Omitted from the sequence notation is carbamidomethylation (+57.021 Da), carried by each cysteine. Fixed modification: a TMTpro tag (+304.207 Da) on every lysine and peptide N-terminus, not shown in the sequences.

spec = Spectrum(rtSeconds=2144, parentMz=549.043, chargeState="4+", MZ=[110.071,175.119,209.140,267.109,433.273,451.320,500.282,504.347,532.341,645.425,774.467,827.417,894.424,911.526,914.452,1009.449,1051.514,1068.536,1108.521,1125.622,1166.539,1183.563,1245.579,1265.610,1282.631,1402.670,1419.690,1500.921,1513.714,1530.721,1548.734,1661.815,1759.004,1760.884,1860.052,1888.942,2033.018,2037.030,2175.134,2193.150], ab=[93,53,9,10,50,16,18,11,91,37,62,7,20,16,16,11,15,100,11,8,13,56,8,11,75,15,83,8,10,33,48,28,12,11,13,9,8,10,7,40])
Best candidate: GAVIEHVDHSGMRPLDR
Confidence: 0.99
Modifications: only the fixed ones; Formula: C87[13C]7H154N28[15N]2O28S; Theoretical neutral mass: 2192.1445 Da; Backbone bonds with an ion: 9 of 16; Protein match: Protein TANC1 (Tanc1, Q6F6B3); Position in protein: 1224-1240; Taxon: Rattus norvegicus; Observed mass: 2192.143 Da; Order taken from the database: G1-A2, H9-R13, P14-D16
Annotation: 175.119 -> y1 | 500.282 -> y4 | 1068.536 -> y9 | 1183.563 -> y10 | 1282.631 -> y11 | 1419.690 -> y12 | 1548.734 -> y13 | 1661.815 -> y14 | 1760.884 -> y15 | 433.273 -> b2 | 532.341 -> b3 | 645.425 -> b4 | 774.467 -> b5 | 911.526 -> b6 | 1125.622 -> b8 | 827.417 -> y7-NH3 | 914.452 -> y8-NH3 | 1051.514 -> y9-NH3 | 1166.539 -> y10-NH3 | 1265.610 -> y11-NH3 | 1402.670 -> y12-NH3 | 1530.721 -> y13-H2O | 504.347 -> a3 | 2193.150 -> p | 267.109 -> internal EH | 110.071 -> immonium H

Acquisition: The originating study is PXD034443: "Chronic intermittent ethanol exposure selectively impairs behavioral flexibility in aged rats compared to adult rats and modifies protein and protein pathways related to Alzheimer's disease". organism=Rattus norvegicus. Conditions of this sample: material: hippocampus; time: young adult (8 weeks old at start); tmt mix: ethanol gavage and water gavage rats; fraction: 19. The protease used was trypsin. Recorded on Q Exactive HF.